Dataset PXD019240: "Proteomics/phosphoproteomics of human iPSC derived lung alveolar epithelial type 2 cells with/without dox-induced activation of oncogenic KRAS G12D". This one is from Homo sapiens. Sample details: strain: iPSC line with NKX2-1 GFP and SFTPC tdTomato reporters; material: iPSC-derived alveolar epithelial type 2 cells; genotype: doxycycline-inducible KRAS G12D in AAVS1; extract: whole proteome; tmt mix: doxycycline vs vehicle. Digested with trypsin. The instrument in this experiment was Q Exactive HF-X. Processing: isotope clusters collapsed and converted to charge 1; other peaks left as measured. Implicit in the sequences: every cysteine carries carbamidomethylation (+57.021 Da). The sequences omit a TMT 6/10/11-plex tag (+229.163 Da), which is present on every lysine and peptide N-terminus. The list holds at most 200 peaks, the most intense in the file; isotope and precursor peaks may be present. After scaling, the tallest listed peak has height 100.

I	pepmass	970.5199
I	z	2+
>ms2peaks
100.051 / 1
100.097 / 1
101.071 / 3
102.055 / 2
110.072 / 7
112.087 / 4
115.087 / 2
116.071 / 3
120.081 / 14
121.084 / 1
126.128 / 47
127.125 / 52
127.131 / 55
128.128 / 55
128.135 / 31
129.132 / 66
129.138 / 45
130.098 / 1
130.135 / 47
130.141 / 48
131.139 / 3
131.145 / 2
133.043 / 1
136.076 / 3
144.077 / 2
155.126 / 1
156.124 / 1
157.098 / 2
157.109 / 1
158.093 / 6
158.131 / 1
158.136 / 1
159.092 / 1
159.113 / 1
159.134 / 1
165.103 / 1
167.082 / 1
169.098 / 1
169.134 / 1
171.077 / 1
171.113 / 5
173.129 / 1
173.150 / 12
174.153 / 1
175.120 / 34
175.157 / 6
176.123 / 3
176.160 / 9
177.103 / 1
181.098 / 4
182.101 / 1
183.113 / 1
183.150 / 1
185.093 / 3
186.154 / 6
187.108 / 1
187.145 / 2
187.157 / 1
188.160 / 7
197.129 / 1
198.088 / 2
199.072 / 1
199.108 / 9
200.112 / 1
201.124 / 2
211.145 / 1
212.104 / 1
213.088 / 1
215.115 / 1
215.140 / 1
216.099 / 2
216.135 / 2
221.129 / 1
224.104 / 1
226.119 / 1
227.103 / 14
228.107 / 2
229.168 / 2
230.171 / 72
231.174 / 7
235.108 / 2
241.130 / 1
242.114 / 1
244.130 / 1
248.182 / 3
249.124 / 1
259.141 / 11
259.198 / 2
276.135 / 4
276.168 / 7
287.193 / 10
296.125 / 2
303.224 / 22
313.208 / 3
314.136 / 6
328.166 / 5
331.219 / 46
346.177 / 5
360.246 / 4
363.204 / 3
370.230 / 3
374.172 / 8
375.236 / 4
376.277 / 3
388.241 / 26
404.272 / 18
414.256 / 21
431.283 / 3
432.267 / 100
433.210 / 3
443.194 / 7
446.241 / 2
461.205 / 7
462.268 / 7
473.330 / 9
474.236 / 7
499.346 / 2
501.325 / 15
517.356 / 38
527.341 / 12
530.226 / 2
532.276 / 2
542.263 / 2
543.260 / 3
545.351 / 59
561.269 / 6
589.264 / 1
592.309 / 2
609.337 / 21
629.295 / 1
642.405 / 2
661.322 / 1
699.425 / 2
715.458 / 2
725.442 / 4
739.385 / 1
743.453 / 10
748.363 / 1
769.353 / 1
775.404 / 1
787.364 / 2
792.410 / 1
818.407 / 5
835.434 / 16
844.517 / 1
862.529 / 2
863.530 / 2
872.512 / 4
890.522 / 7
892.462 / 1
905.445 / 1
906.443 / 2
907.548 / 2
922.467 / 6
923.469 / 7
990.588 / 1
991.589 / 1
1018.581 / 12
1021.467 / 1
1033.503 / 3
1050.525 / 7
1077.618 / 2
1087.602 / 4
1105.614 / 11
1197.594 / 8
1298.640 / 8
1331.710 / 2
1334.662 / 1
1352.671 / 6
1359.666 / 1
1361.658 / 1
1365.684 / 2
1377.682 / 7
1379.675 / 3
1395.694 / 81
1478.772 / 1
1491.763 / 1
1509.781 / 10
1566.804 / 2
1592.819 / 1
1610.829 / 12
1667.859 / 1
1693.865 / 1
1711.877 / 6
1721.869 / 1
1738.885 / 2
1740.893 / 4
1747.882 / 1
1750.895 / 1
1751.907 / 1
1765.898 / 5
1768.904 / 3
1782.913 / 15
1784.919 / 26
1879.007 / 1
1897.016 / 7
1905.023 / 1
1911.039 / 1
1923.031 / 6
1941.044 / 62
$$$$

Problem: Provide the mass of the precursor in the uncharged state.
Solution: The calculation (m/z − 1.00728) × 2 returns 1939.025 Da.

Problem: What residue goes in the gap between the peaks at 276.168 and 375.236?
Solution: They sit 99.068 apart, and that matches valine (V) (residue mass 99.068).

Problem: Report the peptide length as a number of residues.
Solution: 15 residues in total.

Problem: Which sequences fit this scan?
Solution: TTLPTFQSPEFSVTR, high, 99%

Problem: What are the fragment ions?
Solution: y1 (175.120) | y2 (276.168) | y3 (375.236) | y4 (462.268) | y5 (609.337) | y7 (835.434) | y8 (922.467) | y9 (1050.525) | y10 (1197.594) | y11 (1298.640) | y12 (1395.694) | b1 (331.219) | b2 (432.267) | b3 (545.351) | b4 (642.405) | b5 (743.453) | b6 (890.522) | b7 (1018.581) | b8 (1105.614) | b10 (1331.710) | b11 (1478.772) | y1-H2O (157.109) | y1-NH3 (158.093) | y2-NH3 (259.141) | y5-NH3 (592.309) | y7-NH3 (818.407) | y8-NH3 (905.445) | y9-NH3 (1033.503) | y12-H2O (1377.682) | y13-NH3 (1491.763) | b2-H2O (414.256) | b3-H2O (527.341) | b5-H2O (725.442) | b6-H2O (872.512) | b8-H2O (1087.602) | a1 (303.224) | a2 (404.272) | a3 (517.356) | a5 (715.458) | a6 (862.529) | a7 (990.588) | a8 (1077.618) | internal SP-CO (157.098) | internal SV-CO (159.113) | internal SP-H2O (167.082) | internal SV-H2O (169.098) | internal PT-CO (171.113) | internal VT-CO (173.129) | internal PT-H2O (181.098) | internal VT-H2O (183.113) | internal LP-CO (183.150) | internal SP (185.093) | internal SV (187.108) | internal TL-CO (187.145) | internal TL-H2O (197.129) | internal QS-H2O (198.088) | internal PT (199.108) | internal VT (201.124) | internal LP (211.145) | internal TL (215.140) | internal QS (216.099) | internal TF-CO (221.129) | internal PE (227.103) | internal FS (235.108) | internal TF (249.124) | internal FQ (276.135) | internal SPE-H2O (296.125) | internal SPE (314.136) | internal PTF-H2O (328.166) | internal PTF (346.177) | internal PEF (374.172) | internal SPEF (461.205) | internal PTFQ (474.236) | internal PTFQS (561.269) | internal PEFSVT (661.322) | imm. Q (101.071) | imm. E (102.055) | imm. R-NH3 (112.087) | imm. F (120.081) | cleaved tag (230.171) | reporter (126.128) | reporter (127.125) | reporter (127.131) | reporter (128.128) | reporter (128.135) | reporter (129.132) | reporter (129.138) | reporter (130.135) | reporter (130.141) | reporter (131.139) | reporter (131.145) | imm. F 13C (121.084) | y1 13C (176.123) | internal PT-H2O 13C (182.101) | internal PT 13C (200.112) | internal PE 13C (228.107) | cleaved tag 13C (231.174)

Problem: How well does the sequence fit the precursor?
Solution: Expected m/z 970.5200; deviation -0.1 ppm.

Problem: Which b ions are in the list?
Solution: b1, b2, b3, b4, b5, b6, b7, b8, b10 and b11.